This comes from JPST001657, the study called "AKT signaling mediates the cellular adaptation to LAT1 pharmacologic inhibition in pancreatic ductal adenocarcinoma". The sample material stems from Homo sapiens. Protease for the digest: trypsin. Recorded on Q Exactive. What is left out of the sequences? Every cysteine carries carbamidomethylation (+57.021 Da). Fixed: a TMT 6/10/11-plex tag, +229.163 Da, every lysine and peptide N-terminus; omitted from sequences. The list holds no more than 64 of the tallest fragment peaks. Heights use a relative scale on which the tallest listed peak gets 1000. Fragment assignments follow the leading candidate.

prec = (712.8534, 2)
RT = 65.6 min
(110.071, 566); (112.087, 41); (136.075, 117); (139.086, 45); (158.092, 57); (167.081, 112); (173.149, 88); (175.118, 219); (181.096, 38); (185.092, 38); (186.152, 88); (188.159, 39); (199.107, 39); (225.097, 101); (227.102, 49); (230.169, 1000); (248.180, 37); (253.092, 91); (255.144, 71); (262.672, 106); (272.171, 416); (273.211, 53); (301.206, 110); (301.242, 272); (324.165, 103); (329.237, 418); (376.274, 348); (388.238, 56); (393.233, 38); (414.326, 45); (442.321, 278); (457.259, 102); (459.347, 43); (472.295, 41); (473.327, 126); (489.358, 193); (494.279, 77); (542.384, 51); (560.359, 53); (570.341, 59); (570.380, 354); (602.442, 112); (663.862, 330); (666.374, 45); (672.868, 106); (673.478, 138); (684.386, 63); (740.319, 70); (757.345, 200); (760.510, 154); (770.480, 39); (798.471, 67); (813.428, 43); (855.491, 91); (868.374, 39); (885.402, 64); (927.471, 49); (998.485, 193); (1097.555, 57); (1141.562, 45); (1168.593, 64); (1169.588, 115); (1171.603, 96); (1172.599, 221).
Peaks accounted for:
y1 +R: 175.12
y2 +P: 272.17
b1 +V: 329.24
b2 +I: 442.32
b3 +Q: 570.38
b5 +PM: 798.47
b6 +G: 855.49
y1-NH3: 158.09
y2-NH3: 255.14
y7-H3PO4: 757.35
y8-H3PO4: 885.40
y9-H3PO4: 998.49
a1: 301.24
a2: 414.33
a3: 542.38
a5: 770.48
precursor-H3PO4++: 663.86
R-NH3 immonium: 112.09
tag ion: 230.17
Peptide: VIQPMGMS[+79.9663]PR
Certainty: secure
Elemental formula: C55[13C]4H103N15[15N]O18PS2
Precursor error: +0.2 ppm
Cleavages seen: 7 of 9
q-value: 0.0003
Order not shown by the fragments: P4-M5, M7-S8